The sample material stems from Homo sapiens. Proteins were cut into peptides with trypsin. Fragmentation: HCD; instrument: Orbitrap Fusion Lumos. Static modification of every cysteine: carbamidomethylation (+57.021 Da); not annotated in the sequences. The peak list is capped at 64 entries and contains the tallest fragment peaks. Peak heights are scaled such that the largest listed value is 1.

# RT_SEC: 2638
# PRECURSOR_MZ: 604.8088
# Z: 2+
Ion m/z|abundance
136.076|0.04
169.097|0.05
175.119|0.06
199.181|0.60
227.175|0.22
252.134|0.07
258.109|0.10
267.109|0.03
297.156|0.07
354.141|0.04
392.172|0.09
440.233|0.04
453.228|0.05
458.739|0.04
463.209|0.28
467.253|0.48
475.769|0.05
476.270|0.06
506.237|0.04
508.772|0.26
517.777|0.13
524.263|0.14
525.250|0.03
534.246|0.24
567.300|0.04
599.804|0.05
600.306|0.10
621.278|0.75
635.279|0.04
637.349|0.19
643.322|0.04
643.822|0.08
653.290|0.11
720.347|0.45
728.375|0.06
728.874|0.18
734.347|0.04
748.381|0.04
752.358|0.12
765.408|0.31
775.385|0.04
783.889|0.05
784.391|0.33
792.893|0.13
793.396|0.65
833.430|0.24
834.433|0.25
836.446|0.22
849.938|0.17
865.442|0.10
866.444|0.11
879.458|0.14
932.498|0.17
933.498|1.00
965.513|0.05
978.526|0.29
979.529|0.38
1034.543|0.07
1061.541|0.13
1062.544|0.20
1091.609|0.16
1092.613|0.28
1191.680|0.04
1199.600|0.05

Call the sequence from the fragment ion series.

At charge 2+, a precursor m/z of 604.8088 gives a neutral mass of 1207.603 Da.

y series read C-terminus first; origin at water plus a proton (19.018):
y1 175.119: +156.101 = R
y3 453.228: +278.109 = tentatively D + Y, or F + M, order unknown
y4 524.263: +71.035 = A
y5 637.349: +113.086 = L/I
y6 765.408: +128.059 = Q
y7 836.446: +71.038 = A
y8 933.498: +97.052 = P
y9 1034.543: +101.045 = T
MH+ minus the last y ion: 174.07 = a gap consistent with S + S

From these steps alone: <174.07>TPAQLA<278.109>R. Leu and Ile weigh the same, so both are written L.

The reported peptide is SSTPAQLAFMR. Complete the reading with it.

174.07: SS, 174.064 by calculation
278.109: FM, 278.109 by calculation
The whole peptide comes to 1207.602 Da, against 1207.603 measured.

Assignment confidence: confident, 99%
Explained peaks:
175.119	y1
453.228	y3
524.263	y4
637.349	y5
765.408	y6
836.446	y7
933.498	y8
467.253	y8^2
1034.543	y9
517.777	y9^2
748.381	y6-17
458.739	y8-17^2
508.772	y9-18^2
258.109	b3-18
297.156	internal PAQ
Another precursor seems to contribute: LIEGLSHEVIVSAACGR [z=3] - b2 227.175, y3 392.172, y4 463.209, y5 534.246, y6 621.278, y7 720.347, y8 833.430, b8 879.458, y9 932.498, b9 978.526, y10 1061.541, b10 1091.609